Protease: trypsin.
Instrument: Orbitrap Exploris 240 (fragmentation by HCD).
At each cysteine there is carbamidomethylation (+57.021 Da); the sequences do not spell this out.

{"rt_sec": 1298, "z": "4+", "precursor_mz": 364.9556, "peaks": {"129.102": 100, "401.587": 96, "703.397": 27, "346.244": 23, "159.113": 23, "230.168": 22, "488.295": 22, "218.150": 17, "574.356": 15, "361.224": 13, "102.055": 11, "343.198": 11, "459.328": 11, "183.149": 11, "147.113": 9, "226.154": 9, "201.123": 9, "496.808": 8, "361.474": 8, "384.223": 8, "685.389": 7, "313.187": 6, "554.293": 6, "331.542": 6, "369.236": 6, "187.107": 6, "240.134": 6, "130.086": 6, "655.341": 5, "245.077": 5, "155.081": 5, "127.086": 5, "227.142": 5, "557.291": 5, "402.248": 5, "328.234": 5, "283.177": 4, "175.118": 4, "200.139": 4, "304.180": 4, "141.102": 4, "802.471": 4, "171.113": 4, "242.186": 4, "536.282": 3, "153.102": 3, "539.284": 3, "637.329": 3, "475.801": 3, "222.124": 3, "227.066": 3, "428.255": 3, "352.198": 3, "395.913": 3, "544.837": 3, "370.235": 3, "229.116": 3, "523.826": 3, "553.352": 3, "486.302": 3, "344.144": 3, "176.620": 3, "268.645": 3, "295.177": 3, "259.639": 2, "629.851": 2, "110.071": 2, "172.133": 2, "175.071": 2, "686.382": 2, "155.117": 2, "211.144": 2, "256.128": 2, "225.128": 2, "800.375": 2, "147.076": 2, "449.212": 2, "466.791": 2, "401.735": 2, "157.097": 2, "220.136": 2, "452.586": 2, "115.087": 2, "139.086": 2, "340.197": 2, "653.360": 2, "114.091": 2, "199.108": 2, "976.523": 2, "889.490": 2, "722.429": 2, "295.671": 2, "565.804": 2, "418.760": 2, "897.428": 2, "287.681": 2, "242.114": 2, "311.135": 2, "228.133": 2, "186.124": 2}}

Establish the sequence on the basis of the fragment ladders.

Given a precursor m/z of 364.9556 and a charge of 4+, the neutral mass equals 1455.793 Da.

From a start of water plus a proton (19.018), the y ions read from the C-terminal end:
y1 147.113: +128.095 = K
y2 218.150: +71.037 = A
y3 346.244: +128.094 = K
y4 459.328: +113.084 = L/I
y5 574.356: +115.028 = D
y6 703.397: +129.041 = E
y7 802.471: +99.074 = V
y8 889.490: +87.019 = S
y9 976.523: +87.033 = S
Subtract the last y ion from the whole peptide (MH+): 480.28 = an open gap

b series, N-terminal residue first, counted from a proton (1.007):
b2 199.108: +198.101 = maybe P + T; order not shown
b4 384.223: +185.115 = maybe G + K; order not shown
b? 655.341: +271.118 = maybe D + R; order not shown

The complement of y 976.523 lies 97.06 from b 384.223: P

Reading, N- to C-terminus: (198.101 Da)(185.115 Da)PSSVEDLKAK (unresolved stretches are given as masses). L is written for L/I.

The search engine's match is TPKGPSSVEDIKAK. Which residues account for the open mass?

TP accounts for the 198.101 gap (calc. 198.100).
KG accounts for the 185.115 gap (calc. 185.116).
Whole peptide: calculated 1455.793 Da, measured 1455.793.

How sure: 0.99
Marked peaks: 102.055 is imm(E) | 129.102 is y1-H2O | 130.086 is y1-NH3 | 147.113 is y1 | 171.113 is a2 | 199.108 is b2 | 200.139 is y2-H2O | 201.123 is y2-NH3 | 218.150 is y2 | 230.168 is y4++ | 242.114 is int(GPS) | 283.177 is int(PKG) | 287.681 is y5++ | 328.234 is y3-H2O | 343.198 is y6-H2O++ | 344.144 is int(VED) | 346.244 is y3 | 352.198 is y6++ | 384.223 is b4 | 401.735 is y7++ | 452.586 is y13+++ | 459.328 is y4 | 554.293 is int(PKGPSS) | 557.291 is y11-NH3++ | 565.804 is y11++ | 574.356 is y5 | 629.851 is y12++ | 637.329 is b7-H2O | 655.341 is b7 | 685.389 is y6-H2O | 703.397 is y6 | 802.471 is y7 | 889.490 is y8 | 976.523 is y9